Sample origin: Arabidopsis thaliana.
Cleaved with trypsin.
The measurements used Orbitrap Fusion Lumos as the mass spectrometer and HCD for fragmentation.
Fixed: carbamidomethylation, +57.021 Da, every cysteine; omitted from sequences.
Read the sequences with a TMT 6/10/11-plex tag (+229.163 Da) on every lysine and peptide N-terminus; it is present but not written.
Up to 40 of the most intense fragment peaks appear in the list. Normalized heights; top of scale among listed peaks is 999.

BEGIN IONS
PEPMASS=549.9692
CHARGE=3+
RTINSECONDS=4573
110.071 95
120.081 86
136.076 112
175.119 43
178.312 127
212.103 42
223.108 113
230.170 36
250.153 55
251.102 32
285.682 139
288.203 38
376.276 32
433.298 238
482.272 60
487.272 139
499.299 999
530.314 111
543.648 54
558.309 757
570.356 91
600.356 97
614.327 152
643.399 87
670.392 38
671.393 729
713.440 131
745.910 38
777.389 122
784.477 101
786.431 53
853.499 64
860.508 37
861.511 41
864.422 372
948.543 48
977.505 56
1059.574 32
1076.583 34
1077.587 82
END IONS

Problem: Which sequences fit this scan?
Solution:
* EAGALLSYDPNLR (99%)

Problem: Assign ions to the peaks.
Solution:
136.076 → imm. Y
175.119 → y1
212.103 → int(PN)
223.108 → int(SY-CO)
230.170 → whole tag
250.153 → y4²⁺
251.102 → int(SY)
288.203 → y2
482.272 → y4-NH3
487.272 → b3
499.299 → y4
530.314 → a4
558.309 → b4
614.327 → y5
643.399 → a5
671.393 → b5
777.389 → y6
784.477 → b6
853.499 → b7-H2O
864.422 → y7
977.505 → y8
Looks chimeric with: LEQLFSEHGK (3+), giving y1 376.276, y2 433.298, y3 570.356, b3 600.356, b4 713.440, y5 786.431, b5 860.508, b7 1076.583